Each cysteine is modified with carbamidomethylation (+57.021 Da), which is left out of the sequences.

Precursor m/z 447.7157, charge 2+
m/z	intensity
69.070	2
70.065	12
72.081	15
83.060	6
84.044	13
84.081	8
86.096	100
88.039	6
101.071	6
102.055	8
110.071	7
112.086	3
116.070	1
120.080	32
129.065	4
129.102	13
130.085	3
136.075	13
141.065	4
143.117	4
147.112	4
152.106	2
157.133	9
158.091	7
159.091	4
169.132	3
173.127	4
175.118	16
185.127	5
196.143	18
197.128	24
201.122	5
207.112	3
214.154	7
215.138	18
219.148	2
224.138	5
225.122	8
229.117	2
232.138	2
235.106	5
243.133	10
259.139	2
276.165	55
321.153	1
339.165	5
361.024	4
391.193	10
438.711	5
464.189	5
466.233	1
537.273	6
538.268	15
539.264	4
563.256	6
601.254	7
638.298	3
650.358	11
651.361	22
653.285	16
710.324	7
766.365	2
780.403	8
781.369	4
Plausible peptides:
* QLDFDTR [fairly high]
Modified residues: none | Monoisotopic mass: 893.4243 Da | Error: -8.3 ppm | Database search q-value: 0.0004 | Protein: SHC1 (MEDL_68939, A0A8S3VSM9) | Location: 66-72 | Organism: Mytilus edulis | Observed mass: 893.417 Da | Residues the ladder does not order: D3-F4
Annotation: L/I immonium (86.096) | y2 (276.165) | F immonium (120.080) | y5 (653.285) | y1 (175.118) | Q-NH3 immonium (84.044) | y3 (391.193) | b2-NH3 (225.122) | a2 (214.154) | b5-H2O (601.254) | y1-NH3 (158.091) | a1 (101.071) | D immonium (88.039) | internal-LD-CO (201.122) | b3-H2O (339.165) | b2-H2O (224.138) | precursor-H2O^2 (438.711) | R-NH3 immonium (112.086) | y2-NH3 (259.139) | internal-LD (229.117) | y6 (766.365)

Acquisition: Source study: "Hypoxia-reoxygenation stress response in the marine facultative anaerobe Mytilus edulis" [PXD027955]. The sample is from Mytilus edulis. The sample: material: digestive gland mitochondria; extract: phosphoprotein enrichment; treatment: normoxic control. The protein sample was treated with trypsin for digestion. Measurements were performed with Q Exactive as the instrument.